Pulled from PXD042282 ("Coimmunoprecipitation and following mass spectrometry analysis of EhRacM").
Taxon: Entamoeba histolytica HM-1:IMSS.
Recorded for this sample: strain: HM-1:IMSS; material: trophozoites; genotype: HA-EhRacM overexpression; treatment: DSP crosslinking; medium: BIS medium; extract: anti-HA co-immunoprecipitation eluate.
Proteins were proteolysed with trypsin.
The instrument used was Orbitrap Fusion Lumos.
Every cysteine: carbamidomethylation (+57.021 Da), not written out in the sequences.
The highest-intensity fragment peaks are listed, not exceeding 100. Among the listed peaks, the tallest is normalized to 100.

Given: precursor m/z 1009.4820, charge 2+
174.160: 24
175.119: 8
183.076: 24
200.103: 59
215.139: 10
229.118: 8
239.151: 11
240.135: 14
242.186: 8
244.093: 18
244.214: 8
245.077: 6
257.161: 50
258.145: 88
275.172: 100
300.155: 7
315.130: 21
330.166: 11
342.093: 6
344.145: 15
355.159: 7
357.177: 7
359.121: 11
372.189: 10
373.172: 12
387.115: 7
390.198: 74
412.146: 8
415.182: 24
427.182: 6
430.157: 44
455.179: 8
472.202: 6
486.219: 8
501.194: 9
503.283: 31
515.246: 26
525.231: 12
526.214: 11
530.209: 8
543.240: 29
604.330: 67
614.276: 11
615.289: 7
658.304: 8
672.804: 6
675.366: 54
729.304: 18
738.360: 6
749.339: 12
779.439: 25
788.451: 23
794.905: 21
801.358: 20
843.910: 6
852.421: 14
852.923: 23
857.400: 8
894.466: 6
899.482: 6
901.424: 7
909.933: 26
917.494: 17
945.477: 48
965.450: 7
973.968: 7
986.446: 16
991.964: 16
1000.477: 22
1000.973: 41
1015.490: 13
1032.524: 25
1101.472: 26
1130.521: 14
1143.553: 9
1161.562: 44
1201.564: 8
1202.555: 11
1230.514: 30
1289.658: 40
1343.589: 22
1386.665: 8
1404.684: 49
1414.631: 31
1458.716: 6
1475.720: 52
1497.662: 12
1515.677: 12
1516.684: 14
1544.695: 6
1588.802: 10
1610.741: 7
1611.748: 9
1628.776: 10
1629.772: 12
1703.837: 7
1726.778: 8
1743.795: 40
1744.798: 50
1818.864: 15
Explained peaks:
* 275.172 = y2+
* 390.198 = y3+
* 503.283 = y4+
* 604.330 = y5+
* 675.366 = y6+
* 788.451 = y7+
* 917.494 = y8+
* 1032.524 = y9+
* 1161.562 = y10+
* 1289.658 = y11+
* 1404.684 = y12+
* 1475.720 = y13+
* 738.360 = y13++
* 1588.802 = y14+
* 794.905 = y14++
* 1703.837 = y15+
* 852.421 = y15++
* 1818.864 = y16+
* 909.933 = y16++
* 973.968 = y17++
* 200.103 = b2+
* 315.130 = b3+
* 430.157 = b4+
* 543.240 = b5+
* 614.276 = b6+
* 729.304 = b7+
* 857.400 = b8+
* 986.446 = b9+
* 1101.472 = b10+
* 1230.514 = b11+
* 1343.589 = b12+
* 1414.631 = b13+
* 1515.677 = b14+
* 1628.776 = b15+
* 1743.795 = b16+
* 257.161 = y2-H2O+
* 258.145 = y2-NH3+
* 372.189 = y3-H2O+
* 373.172 = y3-NH3+
* 899.482 = y8-H2O+
* 1015.490 = y9-NH3+
* 1143.553 = y10-H2O+
* 1386.665 = y12-H2O+
* 843.910 = y15-NH3++
* 901.424 = y16-NH3++
* 965.450 = y17-NH3++
* 183.076 = b2-NH3+
* 412.146 = b4-H2O+
* 525.231 = b5-H2O+
* 526.214 = b5-NH3+
* 1497.662 = b14-H2O+
* 749.339 = b14-H2O++
* 1610.741 = b15-H2O+
* 1611.748 = b15-NH3+
* 1726.778 = b16-NH3+
* 515.246 = a5+
* 1000.477 = prec-H2O++
* 1000.973 = prec-NH3++
* 215.139 = internal TL
* 229.118 = internal DL
* 244.093 = internal QD
* 245.077 = internal ED
* 300.155 = internal DLA
* 330.166 = internal TLD
* 344.145 = internal DDL
* 357.177 = internal LDQ
* 359.121 = internal QDD
* 415.182 = internal DDLA
* 472.202 = internal QDDL
* 852.923 = y15++ isotope
* 1516.684 = b14+ isotope
* 1629.772 = b15+ isotope
* 1744.798 = b16+ isotope
ID: AQDDLADKEDELATLDQK
Match confidence: 99%
PTMs: none
Theoretical neutral mass: 2016.9488 Da
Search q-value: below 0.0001
Protein: Myosin heavy chain (EHI_110180, C4LU72)
Position in protein: 1888-1905
Taxon: Entamoeba histolytica
Precursor neutral mass: 2016.949 Da
Stretches of unproven order: Q17-K18